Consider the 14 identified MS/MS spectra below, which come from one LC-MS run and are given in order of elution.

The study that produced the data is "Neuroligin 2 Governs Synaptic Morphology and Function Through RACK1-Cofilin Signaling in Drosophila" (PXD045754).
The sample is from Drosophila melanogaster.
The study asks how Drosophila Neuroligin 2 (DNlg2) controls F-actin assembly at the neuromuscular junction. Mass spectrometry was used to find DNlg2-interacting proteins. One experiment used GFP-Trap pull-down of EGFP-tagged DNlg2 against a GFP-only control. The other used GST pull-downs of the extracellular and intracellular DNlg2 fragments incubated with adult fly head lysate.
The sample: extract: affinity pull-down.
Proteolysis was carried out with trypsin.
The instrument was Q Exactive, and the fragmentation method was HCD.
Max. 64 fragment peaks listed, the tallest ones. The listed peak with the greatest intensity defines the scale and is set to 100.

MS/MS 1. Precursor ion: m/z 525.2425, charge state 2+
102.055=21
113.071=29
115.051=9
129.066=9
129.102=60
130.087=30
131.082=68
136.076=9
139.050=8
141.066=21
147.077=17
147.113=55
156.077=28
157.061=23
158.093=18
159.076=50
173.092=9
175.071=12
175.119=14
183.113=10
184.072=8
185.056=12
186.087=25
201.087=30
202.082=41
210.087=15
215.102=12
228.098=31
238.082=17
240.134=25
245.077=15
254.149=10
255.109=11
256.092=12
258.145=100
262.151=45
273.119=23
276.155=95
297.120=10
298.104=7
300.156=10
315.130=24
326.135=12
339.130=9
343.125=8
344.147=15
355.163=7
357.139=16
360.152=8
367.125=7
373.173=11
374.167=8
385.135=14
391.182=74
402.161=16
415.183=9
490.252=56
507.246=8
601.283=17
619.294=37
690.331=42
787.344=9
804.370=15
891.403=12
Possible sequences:
- ASSNAEVDEK | 99%
Matched peaks: 258.15 -> y(2)-H2O, 276.16 -> y(2), 391.18 -> y(3), 131.08 -> a(2), 129.10 -> y(1)-H2O, 490.25 -> y(4), 147.11 -> y(1), 159.08 -> b(2), 690.33 -> y(6), 202.08 -> internal SN, 619.29 -> y(5), 228.10 -> b(3)-H2O, 130.09 -> y(1)-NH3, 201.09 -> internal AE, 186.09 -> internal NA, 315.13 -> internal NAE, 157.06 -> internal SS-H2O, 273.12 -> internal SNA, 102.06 -> E immonium, 141.07 -> b(2)-H2O, 158.09 -> internal NA-CO, 147.08 -> internal SS-CO, 601.28 -> y(5)-H2O, 402.16 -> internal SNAE, 344.15 -> internal EVD, 804.37 -> y(7), 245.08 -> internal DE, 175.07 -> internal SS, 326.14 -> internal EVD-H2O, 891.40 -> y(8), 215.10 -> internal VD, 255.11 -> internal SNA-H2O, 373.17 -> y(3)-H2O, 297.12 -> internal NAE-H2O, 300.16 -> internal AEV, 173.09 -> internal AE-CO, 415.18 -> internal AEVD, 787.34 -> y(7)-NH3, 184.07 -> internal SN-H2O, 343.13 -> b(4)-NH3, 360.15 -> b(4)

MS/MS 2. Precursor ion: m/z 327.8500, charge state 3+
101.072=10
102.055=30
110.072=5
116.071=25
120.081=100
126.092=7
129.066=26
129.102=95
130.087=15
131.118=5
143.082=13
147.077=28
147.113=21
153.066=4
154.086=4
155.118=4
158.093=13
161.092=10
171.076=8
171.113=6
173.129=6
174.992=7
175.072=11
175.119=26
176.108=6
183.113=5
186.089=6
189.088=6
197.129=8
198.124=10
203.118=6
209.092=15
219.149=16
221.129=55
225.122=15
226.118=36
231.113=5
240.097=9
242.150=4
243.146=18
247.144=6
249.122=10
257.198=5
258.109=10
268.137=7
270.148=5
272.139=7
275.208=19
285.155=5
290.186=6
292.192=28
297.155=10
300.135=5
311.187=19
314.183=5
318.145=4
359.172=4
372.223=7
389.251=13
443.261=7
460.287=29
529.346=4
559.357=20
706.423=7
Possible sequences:
- SSTFVANKK | 99%
Matched peaks: 120.08 -> F immonium, 129.10 -> y(1)-H2O, 460.29 -> y(4), 147.08 -> a(2), 147.11 -> y(1), 559.36 -> y(5), 275.21 -> y(2), 130.09 -> y(1)-NH3, 389.25 -> y(3), 175.07 -> b(2), 258.11 -> b(3)-H2O, 443.26 -> y(4)-NH3, 706.42 -> y(6), 372.22 -> y(3)-NH3, 314.18 -> internal ANK, 285.16 -> internal VAN, 257.20 -> y(2)-H2O

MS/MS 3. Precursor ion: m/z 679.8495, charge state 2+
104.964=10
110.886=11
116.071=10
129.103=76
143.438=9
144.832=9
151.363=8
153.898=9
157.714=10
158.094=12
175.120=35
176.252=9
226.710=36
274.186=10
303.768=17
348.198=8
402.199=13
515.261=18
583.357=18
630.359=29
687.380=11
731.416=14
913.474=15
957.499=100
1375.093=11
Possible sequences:
- KASDPETPTSVAR | 90%
Matched peaks: 957.50 -> y(9), 175.12 -> y(1), 630.36 -> y(6), 731.42 -> y(7), 402.20 -> b(4), 158.09 -> y(1)-NH3

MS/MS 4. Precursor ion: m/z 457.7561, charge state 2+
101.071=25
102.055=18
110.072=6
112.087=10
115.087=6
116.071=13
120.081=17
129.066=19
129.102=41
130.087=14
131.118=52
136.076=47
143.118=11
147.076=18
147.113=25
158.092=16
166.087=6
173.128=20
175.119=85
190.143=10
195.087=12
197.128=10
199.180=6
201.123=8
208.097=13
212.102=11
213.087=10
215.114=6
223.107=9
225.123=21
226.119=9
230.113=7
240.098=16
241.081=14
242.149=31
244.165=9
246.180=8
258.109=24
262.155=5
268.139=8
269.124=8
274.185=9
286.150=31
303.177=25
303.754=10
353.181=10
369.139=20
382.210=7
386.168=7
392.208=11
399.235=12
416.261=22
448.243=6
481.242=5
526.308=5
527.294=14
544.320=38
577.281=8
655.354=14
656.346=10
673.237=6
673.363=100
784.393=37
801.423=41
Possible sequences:
- IQEQLQR | 99%
Matched peaks: 673.36 -> y(5), 175.12 -> y(1), 801.42 -> y(6), 544.32 -> y(4), 784.39 -> y(6)-NH3, 286.15 -> y(2)-NH3, 242.15 -> b(2), 303.18 -> y(2), 101.07 -> Q immonium, 258.11 -> internal QE, 416.26 -> y(3), 225.12 -> b(2)-NH3, 102.06 -> E immonium, 240.10 -> internal QE-H2O, 158.09 -> y(1)-NH3, 655.35 -> y(5)-H2O, 527.29 -> y(4)-NH3, 399.24 -> y(3)-NH3, 392.21 -> y(6)-H2O++, 112.09 -> R-NH3 immonium, 353.18 -> b(3)-H2O, 230.11 -> internal QE-CO, 386.17 -> internal QEQ, 526.31 -> y(4)-H2O, 481.24 -> b(4)-H2O

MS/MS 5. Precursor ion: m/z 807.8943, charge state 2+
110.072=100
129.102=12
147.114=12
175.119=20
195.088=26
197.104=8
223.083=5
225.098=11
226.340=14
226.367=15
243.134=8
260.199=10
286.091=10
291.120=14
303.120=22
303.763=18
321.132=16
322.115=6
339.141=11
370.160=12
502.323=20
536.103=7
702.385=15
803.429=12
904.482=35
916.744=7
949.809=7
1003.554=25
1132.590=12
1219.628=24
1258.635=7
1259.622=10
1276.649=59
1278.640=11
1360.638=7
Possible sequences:
- NSHGSEVTTSQLQAR | 99%
Matched peaks: 110.07 -> H immonium, 1276.65 -> y(12), 904.48 -> y(8), 195.09 -> internal HG, 1003.55 -> y(9), 1219.63 -> y(11), 175.12 -> y(1), 321.13 -> b(3)-H2O, 702.39 -> y(6), 1132.59 -> y(10), 803.43 -> y(7), 225.10 -> internal SH, 339.14 -> b(3), 1259.62 -> y(12)-NH3, 197.10 -> internal SH-CO, 1258.64 -> y(12)-H2O, 322.12 -> b(3)-NH3

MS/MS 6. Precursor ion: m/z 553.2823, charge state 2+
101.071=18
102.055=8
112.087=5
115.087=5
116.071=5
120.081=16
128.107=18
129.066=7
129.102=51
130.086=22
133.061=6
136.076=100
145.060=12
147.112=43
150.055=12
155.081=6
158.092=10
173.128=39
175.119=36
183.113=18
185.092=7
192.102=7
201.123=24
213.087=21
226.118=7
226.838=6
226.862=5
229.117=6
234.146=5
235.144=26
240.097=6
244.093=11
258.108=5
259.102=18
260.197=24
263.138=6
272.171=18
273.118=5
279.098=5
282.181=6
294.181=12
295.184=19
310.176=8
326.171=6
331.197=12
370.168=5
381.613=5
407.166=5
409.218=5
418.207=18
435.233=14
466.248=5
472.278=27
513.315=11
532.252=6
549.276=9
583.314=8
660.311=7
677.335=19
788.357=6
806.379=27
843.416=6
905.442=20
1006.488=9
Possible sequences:
- VTVEQNPYR | 90%
Matched peaks: 136.08 -> Y immonium, 173.13 -> a(2), 175.12 -> y(1), 806.38 -> y(6), 201.12 -> b(2), 905.44 -> y(7), 677.34 -> y(5), 101.07 -> Q immonium, 418.21 -> y(3)-NH3, 183.11 -> b(2)-H2O, 435.23 -> y(3), 158.09 -> y(1)-NH3, 1006.49 -> y(8), 549.28 -> y(4), 102.06 -> E immonium, 660.31 -> y(5)-NH3, 532.25 -> y(4)-NH3, 282.18 -> b(3)-H2O, 112.09 -> R-NH3 immonium

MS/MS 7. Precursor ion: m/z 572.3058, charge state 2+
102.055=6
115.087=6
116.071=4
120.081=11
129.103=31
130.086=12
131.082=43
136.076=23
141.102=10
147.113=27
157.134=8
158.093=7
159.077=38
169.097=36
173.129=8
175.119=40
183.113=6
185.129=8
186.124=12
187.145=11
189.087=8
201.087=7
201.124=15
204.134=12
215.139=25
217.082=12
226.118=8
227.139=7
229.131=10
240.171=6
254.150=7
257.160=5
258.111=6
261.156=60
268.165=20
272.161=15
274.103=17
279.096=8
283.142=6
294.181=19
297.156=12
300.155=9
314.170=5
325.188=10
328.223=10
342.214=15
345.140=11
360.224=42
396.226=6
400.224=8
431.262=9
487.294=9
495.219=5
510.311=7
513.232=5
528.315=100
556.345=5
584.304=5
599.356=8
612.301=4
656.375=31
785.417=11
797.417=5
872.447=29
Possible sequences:
- SAISEGAPAVGGK | 99%
Matched peaks: 528.32 -> y(6), 261.16 -> y(3), 131.08 -> a(2), 360.22 -> y(4), 159.08 -> b(2), 169.10 -> internal AP, 656.38 -> y(8), 129.10 -> y(1)-H2O, 872.45 -> y(10), 147.11 -> y(1), 268.17 -> internal PAV, 274.10 -> internal SEG, 272.16 -> b(3), 342.21 -> y(4)-H2O, 201.12 -> internal IS, 186.12 -> y(2)-H2O, 204.13 -> y(2), 297.16 -> internal GAPA, 130.09 -> y(1)-NH3, 217.08 -> internal SE, 345.14 -> internal SEGA, 785.42 -> y(9), 325.19 -> internal PAVG, 141.10 -> internal AP-CO, 431.26 -> y(5), 226.12 -> internal GAP, 189.09 -> internal SE-CO, 185.13 -> internal AI, 599.36 -> y(7), 173.13 -> internal IS-CO, 157.13 -> internal AI-CO, 254.15 -> b(3)-H2O, 258.11 -> internal EGA, 102.06 -> E immonium, 183.11 -> internal IS-H2O

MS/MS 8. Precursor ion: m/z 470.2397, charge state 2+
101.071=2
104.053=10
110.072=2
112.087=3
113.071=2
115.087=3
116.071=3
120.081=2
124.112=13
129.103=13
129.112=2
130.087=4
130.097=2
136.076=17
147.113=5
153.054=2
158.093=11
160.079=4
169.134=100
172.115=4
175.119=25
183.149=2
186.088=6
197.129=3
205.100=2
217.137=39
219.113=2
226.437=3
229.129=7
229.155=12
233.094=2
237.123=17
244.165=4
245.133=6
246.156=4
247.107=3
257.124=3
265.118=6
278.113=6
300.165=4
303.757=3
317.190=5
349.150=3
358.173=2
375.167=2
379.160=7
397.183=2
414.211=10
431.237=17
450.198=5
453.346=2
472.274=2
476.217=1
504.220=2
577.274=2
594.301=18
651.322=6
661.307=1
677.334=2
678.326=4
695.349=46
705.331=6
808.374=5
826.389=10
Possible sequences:
- LMTYNAAR | 99%
Matched peaks: 695.35 -> y(6), 217.14 -> a(2), 175.12 -> y(1), 594.30 -> y(5), 431.24 -> y(4), 237.12 -> internal TY-CO, 136.08 -> Y immonium, 158.09 -> y(1)-NH3, 104.05 -> M immonium, 826.39 -> y(7), 414.21 -> y(4)-NH3, 379.16 -> internal TYN, 229.13 -> y(2)-NH3, 186.09 -> internal NA, 245.13 -> b(2), 265.12 -> internal TY, 278.11 -> internal YN, 808.37 -> y(7)-H2O, 317.19 -> y(3), 450.20 -> internal TYNA, 300.17 -> y(3)-NH3, 246.16 -> y(2), 678.33 -> y(6)-NH3, 112.09 -> R-NH3 immonium, 257.12 -> internal NAA, 349.15 -> internal YNA, 247.11 -> internal TY-H2O, 233.09 -> internal MT, 577.27 -> y(5)-NH3, 205.10 -> internal MT-CO, 129.11 -> R immonium, 677.33 -> y(6)-H2O

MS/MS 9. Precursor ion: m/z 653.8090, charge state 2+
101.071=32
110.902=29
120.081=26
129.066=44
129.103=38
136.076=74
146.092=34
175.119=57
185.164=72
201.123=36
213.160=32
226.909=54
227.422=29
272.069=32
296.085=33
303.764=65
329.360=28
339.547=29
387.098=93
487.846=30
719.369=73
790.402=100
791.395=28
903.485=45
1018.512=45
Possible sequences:
- QC(cam)DLASQESIR | 99%
Matched peaks: 790.40 -> y(7), 387.10 -> b(3)-NH3, 719.37 -> y(6), 175.12 -> y(1), 903.49 -> y(8), 1018.51 -> y(9), 201.12 -> internal SI, 101.07 -> a(1), 272.07 -> b(2)-NH3

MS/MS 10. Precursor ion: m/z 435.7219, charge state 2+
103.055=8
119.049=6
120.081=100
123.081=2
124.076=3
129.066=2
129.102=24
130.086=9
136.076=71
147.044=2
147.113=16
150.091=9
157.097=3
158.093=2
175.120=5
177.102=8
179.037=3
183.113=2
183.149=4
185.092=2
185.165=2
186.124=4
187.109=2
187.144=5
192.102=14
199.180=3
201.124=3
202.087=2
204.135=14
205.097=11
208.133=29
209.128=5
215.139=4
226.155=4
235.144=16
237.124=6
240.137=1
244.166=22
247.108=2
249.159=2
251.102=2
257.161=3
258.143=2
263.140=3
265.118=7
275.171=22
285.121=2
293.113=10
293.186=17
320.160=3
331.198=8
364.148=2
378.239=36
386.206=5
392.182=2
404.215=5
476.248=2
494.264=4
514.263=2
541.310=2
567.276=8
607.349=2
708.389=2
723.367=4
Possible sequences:
- FGVYEAGK | 99%
Matched peaks: 120.08 -> F immonium, 136.08 -> Y immonium, 129.10 -> y(1)-H2O, 275.17 -> y(3), 235.14 -> internal VY-CO, 147.11 -> y(1), 204.14 -> y(2), 205.10 -> b(2), 293.11 -> internal YE, 130.09 -> y(1)-NH3, 567.28 -> y(5), 177.10 -> a(2), 265.12 -> internal YE-CO, 404.22 -> y(4), 386.21 -> y(4)-H2O, 186.12 -> y(2)-H2O, 723.37 -> y(7), 320.16 -> internal GVY, 157.10 -> internal GV, 263.14 -> internal VY, 257.16 -> y(3)-H2O, 392.18 -> internal VYE, 258.14 -> y(3)-NH3, 187.11 -> y(2)-NH3, 129.07 -> internal AG, 364.15 -> internal YEA

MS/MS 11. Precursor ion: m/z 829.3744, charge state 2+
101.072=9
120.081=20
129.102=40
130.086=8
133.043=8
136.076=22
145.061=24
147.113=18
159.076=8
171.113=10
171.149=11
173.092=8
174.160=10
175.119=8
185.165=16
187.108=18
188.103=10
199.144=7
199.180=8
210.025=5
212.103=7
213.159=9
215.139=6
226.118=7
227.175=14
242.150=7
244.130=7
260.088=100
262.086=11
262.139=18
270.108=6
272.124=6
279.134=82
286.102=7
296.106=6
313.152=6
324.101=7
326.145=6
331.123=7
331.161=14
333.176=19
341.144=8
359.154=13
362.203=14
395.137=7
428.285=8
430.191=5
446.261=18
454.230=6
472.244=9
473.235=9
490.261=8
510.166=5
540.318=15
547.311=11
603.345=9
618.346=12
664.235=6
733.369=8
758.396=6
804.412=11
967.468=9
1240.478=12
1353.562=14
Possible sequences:
- SGDVATC(cam)YADATLADK | 99%
Matched peaks: 260.09 -> b(3), 129.10 -> y(1)-H2O, 145.06 -> b(2), 136.08 -> Y immonium, 333.18 -> y(3), 262.14 -> y(2), 446.26 -> y(4), 147.11 -> y(1), 331.16 -> a(4), 359.15 -> b(4), 618.35 -> y(6), 547.31 -> y(5), 804.41 -> y(8), 967.47 -> y(9), 733.37 -> y(7), 133.04 -> C(cam) immonium, 341.14 -> b(4)-H2O, 130.09 -> y(1)-NH3, 244.13 -> y(2)-H2O, 395.14 -> internal C(cam)YA, 272.12 -> internal GDV, 510.17 -> internal C(cam)YAD, 430.19 -> b(5)

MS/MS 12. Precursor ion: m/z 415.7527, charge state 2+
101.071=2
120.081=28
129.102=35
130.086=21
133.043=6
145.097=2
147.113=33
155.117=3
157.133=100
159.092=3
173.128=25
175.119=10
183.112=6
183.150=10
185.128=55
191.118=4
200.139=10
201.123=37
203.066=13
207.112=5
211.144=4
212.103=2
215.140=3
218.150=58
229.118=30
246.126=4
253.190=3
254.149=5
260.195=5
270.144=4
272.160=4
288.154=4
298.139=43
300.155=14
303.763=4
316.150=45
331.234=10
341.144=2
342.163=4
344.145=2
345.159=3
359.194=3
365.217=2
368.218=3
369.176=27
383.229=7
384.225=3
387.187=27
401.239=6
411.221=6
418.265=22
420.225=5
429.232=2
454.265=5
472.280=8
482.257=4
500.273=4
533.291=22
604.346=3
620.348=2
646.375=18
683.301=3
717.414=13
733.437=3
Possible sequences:
- LALDSIAK | 99%
Matched peaks: 157.13 -> a(2), 218.15 -> y(2), 185.13 -> b(2), 316.15 -> internal LDS, 298.14 -> internal LDS-H2O, 201.12 -> y(2)-NH3, 129.10 -> y(1)-H2O, 147.11 -> y(1), 229.12 -> internal LD, 387.19 -> internal ALDS, 533.29 -> y(5), 418.27 -> y(4), 130.09 -> y(1)-NH3, 646.38 -> y(6), 300.16 -> internal ALD, 203.07 -> internal DS, 717.41 -> y(7), 200.14 -> y(2)-H2O, 331.23 -> y(3), 401.24 -> y(4)-NH3, 254.15 -> internal SIA-H2O, 500.27 -> b(5), 272.16 -> internal SIA, 482.26 -> b(5)-H2O, 429.23 -> internal LDSI

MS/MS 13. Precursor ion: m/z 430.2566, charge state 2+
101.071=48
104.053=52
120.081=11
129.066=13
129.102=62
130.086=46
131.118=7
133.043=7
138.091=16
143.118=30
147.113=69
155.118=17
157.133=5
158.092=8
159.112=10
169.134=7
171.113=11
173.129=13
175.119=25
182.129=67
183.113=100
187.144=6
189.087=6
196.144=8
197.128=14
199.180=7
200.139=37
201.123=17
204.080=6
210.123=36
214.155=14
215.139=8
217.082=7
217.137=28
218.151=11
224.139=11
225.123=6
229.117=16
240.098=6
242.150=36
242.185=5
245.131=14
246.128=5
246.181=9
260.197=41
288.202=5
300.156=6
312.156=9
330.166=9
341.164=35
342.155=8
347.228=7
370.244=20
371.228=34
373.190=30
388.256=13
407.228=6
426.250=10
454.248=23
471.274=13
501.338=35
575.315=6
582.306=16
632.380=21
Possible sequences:
- QVMLQLK | 99%
Matched peaks: 147.11 -> y(1), 129.10 -> y(1)-H2O, 104.05 -> M immonium, 101.07 -> a(1), 130.09 -> y(1)-NH3, 260.20 -> y(2), 200.14 -> a(2), 210.12 -> b(2)-H2O, 341.16 -> b(3)-H2O, 501.34 -> y(4), 371.23 -> y(3)-NH3, 373.19 -> internal MLQ, 454.25 -> b(4)-H2O, 632.38 -> y(5), 370.24 -> y(3)-H2O, 582.31 -> b(5)-H2O, 388.26 -> y(3), 242.19 -> y(2)-H2O

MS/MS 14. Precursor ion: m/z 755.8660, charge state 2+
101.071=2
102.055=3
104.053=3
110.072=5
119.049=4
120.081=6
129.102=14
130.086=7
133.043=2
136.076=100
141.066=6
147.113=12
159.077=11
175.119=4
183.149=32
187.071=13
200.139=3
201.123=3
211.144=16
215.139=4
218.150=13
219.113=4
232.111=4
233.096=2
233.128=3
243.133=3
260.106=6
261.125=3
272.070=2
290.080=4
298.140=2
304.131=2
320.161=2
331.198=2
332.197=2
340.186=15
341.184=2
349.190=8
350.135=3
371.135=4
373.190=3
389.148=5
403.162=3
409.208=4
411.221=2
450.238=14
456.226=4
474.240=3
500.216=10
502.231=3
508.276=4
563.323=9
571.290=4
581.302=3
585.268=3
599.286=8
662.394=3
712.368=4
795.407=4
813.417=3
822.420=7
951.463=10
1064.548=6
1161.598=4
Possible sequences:
- GEYPLEC(cam)VLTMAK | 99%
Matched peaks: 136.08 -> Y immonium, 183.15 -> internal PL-CO, 211.14 -> internal PL, 340.19 -> internal PLE, 129.10 -> y(1)-H2O, 450.24 -> y(4), 187.07 -> b(2), 218.15 -> y(2), 147.11 -> y(1), 159.08 -> a(2), 951.46 -> y(8), 500.22 -> internal PLEC(cam), 563.32 -> y(5), 349.19 -> y(3), 599.29 -> internal PLEC(cam)V, 130.09 -> y(1)-NH3, 822.42 -> y(7), 260.11 -> internal C(cam)V, 1064.55 -> y(9), 389.15 -> internal EC(cam)V, 290.08 -> internal EC(cam), 712.37 -> internal PLEC(cam)VL, 371.14 -> internal EC(cam)V-H2O, 232.11 -> internal C(cam)V-CO, 1161.60 -> y(10), 215.14 -> internal LT, 102.06 -> E immonium, 662.39 -> y(6), 373.19 -> internal C(cam)VL, 502.23 -> internal LEC(cam)V, 233.13 -> internal YP-CO, 201.12 -> y(2)-NH3, 474.24 -> internal C(cam)VLT, 104.05 -> M immonium, 403.16 -> internal LEC(cam), 243.13 -> internal LE, 581.30 -> y(10)++, 350.14 -> b(3), 200.14 -> y(2)-H2O, 261.13 -> internal YP, 304.13 -> internal TMA, 272.07 -> internal EC(cam)-H2O, 233.10 -> internal TM, 133.04 -> C(cam) immonium